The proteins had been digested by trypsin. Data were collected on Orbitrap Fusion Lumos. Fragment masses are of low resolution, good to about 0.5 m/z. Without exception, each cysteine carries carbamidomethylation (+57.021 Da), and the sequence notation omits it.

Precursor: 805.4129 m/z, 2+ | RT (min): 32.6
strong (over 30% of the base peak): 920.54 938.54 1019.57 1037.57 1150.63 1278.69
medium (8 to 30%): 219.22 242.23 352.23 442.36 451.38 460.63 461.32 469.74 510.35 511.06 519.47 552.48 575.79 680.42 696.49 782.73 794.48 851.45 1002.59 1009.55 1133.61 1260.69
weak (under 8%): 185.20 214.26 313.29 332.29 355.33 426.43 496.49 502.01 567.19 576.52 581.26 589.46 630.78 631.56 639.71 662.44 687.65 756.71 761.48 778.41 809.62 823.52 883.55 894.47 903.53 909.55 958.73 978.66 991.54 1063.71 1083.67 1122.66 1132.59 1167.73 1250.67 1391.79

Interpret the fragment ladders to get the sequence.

For the precursor at m/z 805.4129 in charge state 2+, the neutral mass is 1608.811 Da.

b series, read from the N-terminus, starting from a proton (1.007):
b(n) 352.23: +351.22 = an unread stretch
b(n) 451.38: +99.15 = V
b(n) 552.48: +101.10 = T
b(n) 680.42: +127.94 = K/Q
b(n) 794.48: +114.06 = N
b(n) 851.45: +56.97 = G
b(n) 938.54: +87.09 = S
b(n) 1037.57: +99.03 = V
b(n) 1150.63: +113.06 = L/I
b(n) 1278.69: +128.06 = K/Q
b(n) 1391.79: +113.10 = L/I
Delta mass, final b ion to full peptide (MH+ minus water): 200.02 = a gap (could be A + E, or L/I + S, or T + V, in either order)

Result: [351.22]VT(K/Q)NGSVL(K/Q)L[200.02], incomplete where a mass is shown. Leu and Ile weigh the same, so both are written L.

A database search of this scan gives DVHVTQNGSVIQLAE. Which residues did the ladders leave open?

DVH accounts for the 351.22 gap (calc. 351.154).
AE accounts for the 200.02 gap (calc. 200.080).
The peptide's calculated mass is 1608.811 Da.

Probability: 0.99
Fragment matches:
219.22  y2
332.29  y3
352.23  b3
442.36  y4-H2O
451.38  b4
469.74  b9++
510.35  b10-H2O++
519.47  b10++
552.48  b5
575.79  b11++
662.44  b6-H2O
680.42  b6
696.49  b13++
794.48  b7
823.52  a8
851.45  b8
920.54  b9-H2O
938.54  b9
1009.55  a10
1019.57  b10-H2O
1037.57  b10
1122.66  a11
1132.59  b11-H2O
1133.61  b11-NH3
1150.63  b11
1250.67  a12
1260.69  b12-H2O
1278.69  b12
1391.79  b13